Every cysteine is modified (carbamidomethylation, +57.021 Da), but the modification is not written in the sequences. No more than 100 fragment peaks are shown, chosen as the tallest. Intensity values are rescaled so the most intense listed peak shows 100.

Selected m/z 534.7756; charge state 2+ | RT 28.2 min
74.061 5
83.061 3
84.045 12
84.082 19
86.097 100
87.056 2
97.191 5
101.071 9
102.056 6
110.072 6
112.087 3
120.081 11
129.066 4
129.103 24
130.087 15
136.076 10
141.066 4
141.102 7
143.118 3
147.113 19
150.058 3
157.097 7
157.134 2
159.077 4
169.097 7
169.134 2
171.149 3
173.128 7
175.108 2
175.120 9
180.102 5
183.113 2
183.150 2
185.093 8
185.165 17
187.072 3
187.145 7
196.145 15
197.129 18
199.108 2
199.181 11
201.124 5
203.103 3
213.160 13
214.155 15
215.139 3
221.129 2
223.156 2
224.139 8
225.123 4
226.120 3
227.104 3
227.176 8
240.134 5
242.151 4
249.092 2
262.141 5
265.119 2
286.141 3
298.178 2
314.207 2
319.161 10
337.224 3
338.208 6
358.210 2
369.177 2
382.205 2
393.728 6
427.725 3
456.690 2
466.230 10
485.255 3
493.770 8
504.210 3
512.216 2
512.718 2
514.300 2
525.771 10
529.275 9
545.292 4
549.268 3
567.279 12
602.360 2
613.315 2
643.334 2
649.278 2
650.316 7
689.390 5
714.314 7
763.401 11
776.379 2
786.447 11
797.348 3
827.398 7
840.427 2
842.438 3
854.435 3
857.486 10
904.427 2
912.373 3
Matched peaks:
74.061  imm. T
84.045  imm. Q-NH3
84.082  imm. K-NH3
86.097  imm. L/I
101.071  a1
120.081  imm. F
129.103  y1-H2O
130.087  y1-NH3
147.113  y1
214.155  a2
224.139  b2-H2O
225.123  b2-NH3
242.151  b2
262.141  y2
319.161  y3
337.224  b3-H2O
338.208  b3-NH3
466.230  y4
525.771  precursor-H2O++
549.268  y5-H2O
567.279  y5
650.316  y6-CH4SO
714.314  y6
763.401  y7-CH4SO
827.398  y7
904.427  b8-H2O
First choice: QLLM(+15.99)TFGDK (99%)
Mods: oxidation on M4
Explained intensity: 49%
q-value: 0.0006
Precursor neutral mass: 1067.537 Da

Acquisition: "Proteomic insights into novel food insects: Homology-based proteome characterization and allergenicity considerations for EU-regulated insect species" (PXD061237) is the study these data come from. Protein digestion was performed with trypsin. Acquired on Q Exactive HF.